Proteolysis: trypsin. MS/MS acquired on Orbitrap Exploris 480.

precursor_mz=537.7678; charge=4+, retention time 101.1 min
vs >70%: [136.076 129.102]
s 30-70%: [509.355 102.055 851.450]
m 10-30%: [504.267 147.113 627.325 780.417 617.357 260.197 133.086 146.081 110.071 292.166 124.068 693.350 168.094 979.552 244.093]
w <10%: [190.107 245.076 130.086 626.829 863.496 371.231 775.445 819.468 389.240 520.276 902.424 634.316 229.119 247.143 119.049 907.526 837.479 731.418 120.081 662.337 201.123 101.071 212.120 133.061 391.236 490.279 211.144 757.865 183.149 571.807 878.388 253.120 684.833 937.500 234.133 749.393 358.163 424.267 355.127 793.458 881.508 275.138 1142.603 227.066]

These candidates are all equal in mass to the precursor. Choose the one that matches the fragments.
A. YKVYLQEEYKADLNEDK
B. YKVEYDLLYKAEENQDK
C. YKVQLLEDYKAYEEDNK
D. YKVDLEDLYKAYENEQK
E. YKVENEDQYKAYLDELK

Result: E, YKVENEDQYKAYLDELK. Matched b and y ion counts: 5 for A, 5 for B, 5 for C, 4 for D and 20 for E.

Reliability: confident
Interpreted peaks: imm Q (101.071), imm E (102.055), y1-H2O (129.102), y1-NH3 (130.086), imm Y (136.076), y1 (147.113), int(VE-CO) (201.123), int(ED-H2O) (227.066), int(VE) (229.119), int(EN) (244.093), int(ED) (245.076), y2 (260.197), b2-NH3 (275.138), b2 (292.166), int(LDE) (358.163), y3-H2O (371.231), y3 (389.240), b3 (391.236), y8++ (490.279), y4 (504.267), b4 (520.276), y9++ (571.807), y5 (617.357), y10-H2O++ (626.829), y10-NH3++ (627.325), b5 (634.316), y16+++ (662.337), b11++ (684.833), y11++ (693.350), y12++ (757.865), y6 (780.417), y7 (851.450), b7 (878.388), y8 (979.552), y9 (1142.603)